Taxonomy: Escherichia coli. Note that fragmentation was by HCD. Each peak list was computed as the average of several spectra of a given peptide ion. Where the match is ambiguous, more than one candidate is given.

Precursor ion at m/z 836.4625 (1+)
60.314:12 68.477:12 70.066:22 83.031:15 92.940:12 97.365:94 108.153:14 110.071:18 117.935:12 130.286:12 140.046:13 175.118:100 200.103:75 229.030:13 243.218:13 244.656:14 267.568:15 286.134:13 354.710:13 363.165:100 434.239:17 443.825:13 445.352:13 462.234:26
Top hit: AQYVVTR
Match confidence: 99%
Alternatives: nothing close
Theoretical neutral mass: 835.4552 Da; Share of listed intensity explained: 48%; Bond coverage: 4 of 6; Protein's organism: Escherichia coli; Order not shown by the fragments: A1-Q2, V5-T6
Fragment assignments: 175.12 -> y1, 200.10 -> b2, 363.17 -> b3, 434.24 -> a4, 462.23 -> b4